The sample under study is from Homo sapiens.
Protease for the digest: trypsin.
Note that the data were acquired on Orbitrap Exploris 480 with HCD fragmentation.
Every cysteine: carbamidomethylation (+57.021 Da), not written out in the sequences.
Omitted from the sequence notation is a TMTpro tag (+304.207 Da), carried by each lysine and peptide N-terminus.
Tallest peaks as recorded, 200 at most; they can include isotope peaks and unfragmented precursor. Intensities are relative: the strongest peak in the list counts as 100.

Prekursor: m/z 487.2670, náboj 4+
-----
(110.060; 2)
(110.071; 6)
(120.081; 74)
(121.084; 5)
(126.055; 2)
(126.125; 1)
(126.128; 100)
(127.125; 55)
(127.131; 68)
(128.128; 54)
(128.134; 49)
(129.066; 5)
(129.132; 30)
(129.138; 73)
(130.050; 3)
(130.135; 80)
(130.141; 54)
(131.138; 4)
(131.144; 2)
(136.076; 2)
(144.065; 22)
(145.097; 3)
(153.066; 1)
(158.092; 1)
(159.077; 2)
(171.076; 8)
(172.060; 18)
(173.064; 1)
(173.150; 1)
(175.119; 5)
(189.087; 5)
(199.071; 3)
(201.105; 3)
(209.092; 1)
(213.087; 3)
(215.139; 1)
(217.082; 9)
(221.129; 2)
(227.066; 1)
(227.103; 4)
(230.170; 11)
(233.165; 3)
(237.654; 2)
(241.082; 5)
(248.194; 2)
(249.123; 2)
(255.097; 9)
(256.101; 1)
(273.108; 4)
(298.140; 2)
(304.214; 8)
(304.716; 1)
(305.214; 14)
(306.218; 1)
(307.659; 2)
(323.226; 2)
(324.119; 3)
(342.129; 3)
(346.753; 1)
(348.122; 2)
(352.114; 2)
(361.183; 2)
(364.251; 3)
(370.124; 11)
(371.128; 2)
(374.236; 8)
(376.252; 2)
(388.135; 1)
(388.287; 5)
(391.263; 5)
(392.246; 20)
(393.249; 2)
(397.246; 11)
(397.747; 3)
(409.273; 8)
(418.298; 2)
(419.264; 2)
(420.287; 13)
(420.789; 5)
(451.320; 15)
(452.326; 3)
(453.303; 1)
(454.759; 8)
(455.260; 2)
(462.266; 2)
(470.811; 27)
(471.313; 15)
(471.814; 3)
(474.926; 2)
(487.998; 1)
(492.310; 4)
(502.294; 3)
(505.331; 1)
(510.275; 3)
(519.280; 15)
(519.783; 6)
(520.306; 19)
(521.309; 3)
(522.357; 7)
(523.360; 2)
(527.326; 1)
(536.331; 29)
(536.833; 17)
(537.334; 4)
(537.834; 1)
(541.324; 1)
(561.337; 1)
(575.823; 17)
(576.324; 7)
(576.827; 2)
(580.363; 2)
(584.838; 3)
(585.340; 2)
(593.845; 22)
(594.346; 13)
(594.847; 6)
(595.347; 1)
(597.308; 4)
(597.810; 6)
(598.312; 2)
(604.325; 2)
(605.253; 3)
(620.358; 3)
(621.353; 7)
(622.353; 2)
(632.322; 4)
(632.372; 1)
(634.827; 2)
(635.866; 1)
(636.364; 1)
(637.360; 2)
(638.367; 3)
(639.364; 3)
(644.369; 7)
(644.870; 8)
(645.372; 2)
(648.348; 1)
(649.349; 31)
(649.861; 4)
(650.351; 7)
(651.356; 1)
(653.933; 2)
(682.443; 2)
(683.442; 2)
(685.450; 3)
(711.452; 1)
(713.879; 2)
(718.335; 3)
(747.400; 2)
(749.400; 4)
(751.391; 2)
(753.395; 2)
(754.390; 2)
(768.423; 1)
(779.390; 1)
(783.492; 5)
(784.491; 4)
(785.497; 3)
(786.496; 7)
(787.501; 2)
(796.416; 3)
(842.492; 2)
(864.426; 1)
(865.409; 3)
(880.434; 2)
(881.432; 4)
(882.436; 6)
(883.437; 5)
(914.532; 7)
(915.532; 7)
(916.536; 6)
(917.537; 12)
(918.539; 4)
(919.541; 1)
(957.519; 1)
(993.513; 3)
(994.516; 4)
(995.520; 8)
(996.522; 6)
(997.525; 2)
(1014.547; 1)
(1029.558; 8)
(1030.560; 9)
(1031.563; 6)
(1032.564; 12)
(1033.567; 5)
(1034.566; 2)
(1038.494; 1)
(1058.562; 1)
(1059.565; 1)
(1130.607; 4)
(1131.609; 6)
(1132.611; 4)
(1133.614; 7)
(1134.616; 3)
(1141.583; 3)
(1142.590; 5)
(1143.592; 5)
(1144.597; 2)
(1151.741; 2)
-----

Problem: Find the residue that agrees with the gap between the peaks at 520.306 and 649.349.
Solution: Difference 129.043, in line with glutamate (E) (residue mass 129.043).

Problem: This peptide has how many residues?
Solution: Residues: 11.

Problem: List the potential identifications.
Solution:
* SQEFLEDADRK [99%]

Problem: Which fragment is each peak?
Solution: imm(F) = 120.08 | imm(F) isotope = 121.08 | reporter = 126.13 | reporter = 126.13 | reporter = 127.13 | reporter = 127.13 | reporter = 128.13 | reporter = 128.13 | reporter = 129.13 | reporter = 129.14 | reporter = 130.14 | reporter = 130.14 | reporter = 131.14 | reporter = 131.14 | y2(2+) = 304.21 | y2(2+) isotope = 304.72 | intact tag = 305.21 | intact tag isotope = 306.22 | a1 = 364.25 | b1 = 392.25 | b1 isotope = 393.25 | y4(2+) = 397.25 | y4(2+) isotope = 397.75 | y1 = 451.32 | y1 isotope = 452.33 | y5(2+) = 454.76 | y5(2+) isotope = 455.26 | a2 = 492.31 | b2-H2O = 502.29 | y6-H2O(2+) = 510.28 | y6(2+) = 519.28 | y6(2+) isotope = 519.78 | b2 = 520.31 | b2 isotope = 521.31 | y7(2+) = 575.82 | y7(2+) isotope = 576.32 | y7(2+) 2nd isotope = 576.83 | a3 = 621.35 | a3 isotope = 622.35 | b3-NH3 = 632.32 | b3 = 649.35 | b3 isotope = 650.35 | b3 2nd isotope = 651.36 | y9(2+) = 713.88 | a4 = 768.42 | b4-NH3 = 779.39 | b4 = 796.42 | y7-NH3 = 1133.61 | y7-NH3 isotope = 1134.62